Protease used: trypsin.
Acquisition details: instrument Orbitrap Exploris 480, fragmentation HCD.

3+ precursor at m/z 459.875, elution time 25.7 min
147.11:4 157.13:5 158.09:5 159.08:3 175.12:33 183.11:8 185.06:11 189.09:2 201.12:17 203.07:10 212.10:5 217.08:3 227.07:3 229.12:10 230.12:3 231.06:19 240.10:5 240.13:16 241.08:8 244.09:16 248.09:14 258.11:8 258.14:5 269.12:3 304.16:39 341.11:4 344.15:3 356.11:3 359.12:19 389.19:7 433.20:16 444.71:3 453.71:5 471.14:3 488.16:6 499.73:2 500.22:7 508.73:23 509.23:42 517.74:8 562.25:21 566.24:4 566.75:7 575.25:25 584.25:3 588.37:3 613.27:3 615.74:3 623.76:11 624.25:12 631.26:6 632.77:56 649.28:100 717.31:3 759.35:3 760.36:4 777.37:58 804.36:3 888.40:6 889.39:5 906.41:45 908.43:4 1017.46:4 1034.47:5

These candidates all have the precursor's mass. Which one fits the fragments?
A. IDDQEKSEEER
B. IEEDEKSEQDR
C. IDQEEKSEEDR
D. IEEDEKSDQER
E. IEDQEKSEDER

The peptide is IDDQEKSEEER (A). Number of matched b and y ions: 14 for A, 2 for B, 4 for C, 3 for D and 3 for E.

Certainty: near certain, 99%
Fragment assignments: y1-NH3 (158.09); y1 (175.12); int SE-CO (189.09); a2 (201.12); int DD-CO (203.07); int SE (217.08); b2 (229.12); int DD (231.06); int QE-H2O (240.10); int EK-H2O (240.13); int DQ (244.09); int QE (258.11); int EK (258.14); y2 (304.16); int DDQ (359.12); y6 2+ (389.19); y3 (433.20); y7-H2O 2+ (444.71); y7 2+ (453.71); int DDQE (488.16); y8-H2O 2+ (508.73); y8-NH3 2+ (509.23); y8 2+ (517.74); y4 (562.25); y9-H2O 2+ (566.24); y9 2+ (575.25); y10-H2O 2+ (623.76); y10-NH3 2+ (624.25); y5-H2O (631.26); y10 2+ (632.77); y5 (649.28); y6 (777.37); y7-H2O (888.40); y7-NH3 (889.39); y7 (906.41); y8 (1034.47)